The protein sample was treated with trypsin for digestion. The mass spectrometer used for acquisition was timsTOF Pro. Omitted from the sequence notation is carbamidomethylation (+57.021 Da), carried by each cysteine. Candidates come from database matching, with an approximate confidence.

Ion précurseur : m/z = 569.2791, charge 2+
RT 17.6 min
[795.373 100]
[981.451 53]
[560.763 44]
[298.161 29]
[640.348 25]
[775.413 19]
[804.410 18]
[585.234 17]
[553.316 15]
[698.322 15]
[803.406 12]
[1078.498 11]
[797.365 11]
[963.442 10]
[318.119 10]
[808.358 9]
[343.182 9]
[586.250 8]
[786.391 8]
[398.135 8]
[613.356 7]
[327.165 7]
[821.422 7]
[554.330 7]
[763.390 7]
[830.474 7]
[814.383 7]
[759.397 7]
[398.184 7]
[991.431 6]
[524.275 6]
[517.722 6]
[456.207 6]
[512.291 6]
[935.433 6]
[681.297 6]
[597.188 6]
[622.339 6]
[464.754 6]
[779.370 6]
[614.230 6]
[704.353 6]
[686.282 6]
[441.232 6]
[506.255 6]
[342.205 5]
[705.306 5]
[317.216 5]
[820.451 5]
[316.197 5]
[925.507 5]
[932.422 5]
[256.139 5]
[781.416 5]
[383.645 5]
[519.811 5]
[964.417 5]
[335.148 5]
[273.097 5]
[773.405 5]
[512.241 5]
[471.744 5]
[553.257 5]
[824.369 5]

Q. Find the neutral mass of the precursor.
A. 1136.544 Da, where the mass equals 2 times (m/z − 1.00728).

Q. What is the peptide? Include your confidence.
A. RWPISYCR - very strong

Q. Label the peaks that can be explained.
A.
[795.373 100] y6
[981.451 53] y7
[560.763 44] precursor-NH3 2+
[298.161 29] n/a
[640.348 25] b5
[775.413 19] a6
[804.410 18] n/a
[585.234 17] y4
[553.316 15] b4
[698.322 15] y5
[803.406 12] b6
[1078.498 11] n/a
[797.365 11] n/a
[963.442 10] b7
[318.119 10] y2-NH3
[808.358 9] n/a
[343.182 9] b2
[586.250 8] n/a
[786.391 8] b6-NH3
[398.135 8] n/a
[613.356 7] n/a
[327.165 7] n/a
[821.422 7] n/a
[554.330 7] n/a
[763.390 7] n/a
[830.474 7] n/a
[814.383 7] n/a
[759.397 7] n/a
[398.184 7] y6 2+
[991.431 6] n/a
[524.275 6] n/a
[517.722 6] n/a
[456.207 6] n/a
[512.291 6] n/a
[935.433 6] n/a
[681.297 6] y5-NH3
[597.188 6] n/a
[622.339 6] b5-H2O
[464.754 6] n/a
[779.370 6] n/a
[614.230 6] n/a
[704.353 6] n/a
[686.282 6] n/a
[441.232 6] n/a
[506.255 6] n/a
[342.205 5] n/a
[705.306 5] n/a
[317.216 5] n/a
[820.451 5] n/a
[316.197 5] n/a
[925.507 5] n/a
[932.422 5] n/a
[256.139 5] n/a
[781.416 5] n/a
[383.645 5] n/a
[519.811 5] n/a
[964.417 5] y7-NH3
[335.148 5] y2
[273.097 5] n/a
[773.405 5] n/a
[512.241 5] n/a
[471.744 5] n/a
[553.257 5] n/a
[824.369 5] n/a

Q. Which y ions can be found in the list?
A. y2, y4, y5, y6 and y7.

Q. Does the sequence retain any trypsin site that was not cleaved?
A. Missed cleavage count: 1; located after R1.